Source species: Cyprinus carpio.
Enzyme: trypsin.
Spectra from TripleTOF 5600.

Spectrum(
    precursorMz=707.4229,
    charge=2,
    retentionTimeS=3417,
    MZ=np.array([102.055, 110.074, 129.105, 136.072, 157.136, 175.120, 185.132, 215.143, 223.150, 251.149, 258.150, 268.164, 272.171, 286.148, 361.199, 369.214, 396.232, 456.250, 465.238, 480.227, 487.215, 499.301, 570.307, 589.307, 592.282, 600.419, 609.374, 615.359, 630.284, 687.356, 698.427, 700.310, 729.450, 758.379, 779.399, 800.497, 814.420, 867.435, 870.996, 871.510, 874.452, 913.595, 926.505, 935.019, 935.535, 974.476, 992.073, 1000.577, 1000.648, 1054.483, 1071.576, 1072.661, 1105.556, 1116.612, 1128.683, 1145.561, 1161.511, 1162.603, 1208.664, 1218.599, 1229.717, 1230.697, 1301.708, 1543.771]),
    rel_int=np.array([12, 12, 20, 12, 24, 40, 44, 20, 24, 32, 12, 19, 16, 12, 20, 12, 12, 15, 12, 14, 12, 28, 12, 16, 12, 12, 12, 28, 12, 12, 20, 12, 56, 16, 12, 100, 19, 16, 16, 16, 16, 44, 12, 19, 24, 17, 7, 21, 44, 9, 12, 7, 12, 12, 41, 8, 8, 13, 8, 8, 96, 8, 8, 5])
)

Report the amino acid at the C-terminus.
R = arginine.

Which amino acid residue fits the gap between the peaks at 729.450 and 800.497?
A gap of 71.047 fits alanine (A), residue mass 71.037.

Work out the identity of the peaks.
y1 +R (175.120); y5 (600.419); y6 +E (729.450); y7 +A (800.497); y8 +L (913.595); y11 +GAS (1128.683); y12 +T (1229.717); y12++ (615.359); b2 +AI (185.132); b9 (814.420); b3-H2O (268.164); a2 (157.136); precursor-H2O++ (698.427); immonium E (102.055)

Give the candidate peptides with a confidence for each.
{"AITGASLAEILAKR": "99%"}

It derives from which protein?
Large ribosomal subunit protein eL24 (LOC109045480, A0A8C1RYB4), residues 82 to 95; the same sequence is also encoded elsewhere (other genes: 2).